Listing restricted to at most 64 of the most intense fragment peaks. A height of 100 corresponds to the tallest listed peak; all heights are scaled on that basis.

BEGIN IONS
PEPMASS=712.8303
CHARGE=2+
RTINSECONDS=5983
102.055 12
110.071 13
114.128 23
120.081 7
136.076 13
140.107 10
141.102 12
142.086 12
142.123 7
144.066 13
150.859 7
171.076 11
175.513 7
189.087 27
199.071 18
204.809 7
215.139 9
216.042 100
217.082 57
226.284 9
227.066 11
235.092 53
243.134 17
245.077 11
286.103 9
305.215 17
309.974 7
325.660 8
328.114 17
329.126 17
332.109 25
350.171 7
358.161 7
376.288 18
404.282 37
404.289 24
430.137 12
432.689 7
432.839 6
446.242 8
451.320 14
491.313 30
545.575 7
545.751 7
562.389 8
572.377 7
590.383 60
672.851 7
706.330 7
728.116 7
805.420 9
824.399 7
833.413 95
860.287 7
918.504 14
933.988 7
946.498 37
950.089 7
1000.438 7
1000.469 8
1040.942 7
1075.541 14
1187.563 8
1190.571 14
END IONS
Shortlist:
1. (tmtpro)-VSVY(ph)LEDTD - 99%
Modifications: a TMTpro tag on the N-terminus and phosphorylation on Y4 | Chemical formula: C53[13C]7H95N10[15N]2O25P | Calculated mass: 1423.6444 Da | Precursor mass error: +1.1 ppm | Intensity explained: 63% | Backbone bonds with an ion: 7 of 8 | Neutral mass: 1423.646 Da | Residues whose order the peaks leave open: T8-D9
Assigned peaks:
m/z 102.055: imm. E
m/z 136.076: imm. Y
m/z 215.139: int(LE-28)
m/z 216.042: imm. Y(ph)
m/z 217.082: y_2-18
m/z 227.066: int(ED-18)
m/z 235.092: y_2
m/z 243.134: int(LE)
m/z 245.077: int(ED)
m/z 305.215: intact tag
m/z 332.109: y_3-18
m/z 358.161: int(LED)
m/z 376.288: a_1
m/z 404.282: b_1
m/z 430.137: int(SVY(ph))
m/z 491.313: b_2
m/z 562.389: a_3
m/z 572.377: b_3-18
m/z 590.383: b_3
m/z 805.420: a_4
m/z 833.413: b_4
m/z 918.504: a_5
m/z 946.498: b_5
m/z 1075.541: b_6
m/z 1190.571: b_7

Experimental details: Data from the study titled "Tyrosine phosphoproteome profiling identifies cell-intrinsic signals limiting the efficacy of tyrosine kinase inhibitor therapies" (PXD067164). The material is from Homo sapiens. Proteins were subjected to digestion with trypsin. Instrument used: Orbitrap Exploris 480. Fragmentation used: HCD.